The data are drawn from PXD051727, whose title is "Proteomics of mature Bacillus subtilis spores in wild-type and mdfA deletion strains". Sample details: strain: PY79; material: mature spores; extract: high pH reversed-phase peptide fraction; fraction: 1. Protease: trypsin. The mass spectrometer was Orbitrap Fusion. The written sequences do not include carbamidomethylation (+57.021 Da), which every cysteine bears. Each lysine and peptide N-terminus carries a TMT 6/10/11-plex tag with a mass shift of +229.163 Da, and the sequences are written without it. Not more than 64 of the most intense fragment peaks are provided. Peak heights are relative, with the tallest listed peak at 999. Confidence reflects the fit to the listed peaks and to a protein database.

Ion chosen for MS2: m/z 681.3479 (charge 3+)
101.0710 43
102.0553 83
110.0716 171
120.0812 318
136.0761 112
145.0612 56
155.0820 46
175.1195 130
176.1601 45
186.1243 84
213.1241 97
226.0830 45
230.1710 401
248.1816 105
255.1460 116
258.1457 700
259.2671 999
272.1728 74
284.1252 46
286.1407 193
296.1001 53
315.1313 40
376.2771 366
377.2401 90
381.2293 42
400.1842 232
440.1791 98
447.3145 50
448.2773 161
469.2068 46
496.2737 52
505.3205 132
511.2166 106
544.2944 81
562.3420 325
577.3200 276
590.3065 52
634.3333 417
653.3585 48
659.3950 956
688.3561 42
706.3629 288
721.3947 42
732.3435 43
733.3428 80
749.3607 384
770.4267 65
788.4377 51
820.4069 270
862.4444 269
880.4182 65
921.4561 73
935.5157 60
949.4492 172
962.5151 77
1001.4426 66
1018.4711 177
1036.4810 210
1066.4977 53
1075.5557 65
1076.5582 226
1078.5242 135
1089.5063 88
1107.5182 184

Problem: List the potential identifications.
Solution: FAEENESAFEPGEK - 90%

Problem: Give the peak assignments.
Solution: 659.3950 (y4) | 230.1710 (tag ion) | 376.2771 (y1) | 562.3420 (y3) | 120.0812 (immonium F) | 706.3629 (b4) | 577.3200 (b3) | 820.4069 (b5) | 1076.5582 (y8-NH3) | 1036.4810 (b7) | 1107.5182 (b8) | 1018.4711 (b7-H2O) | 949.4492 (b6) | 448.2773 (b2) | 505.3205 (y2) | 377.2401 (b1) | 1089.5063 (b8-H2O) | 102.0553 (immonium E) | 921.4561 (a6) | 770.4267 (y5-H2O) | 935.5157 (y6) | 788.4377 (y5) | 284.1252 (internal EPG) | 155.0820 (internal PG) | 688.3561 (b4-H2O)

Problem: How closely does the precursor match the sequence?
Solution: Theory gives m/z 681.3421; the error is then +8.5 ppm.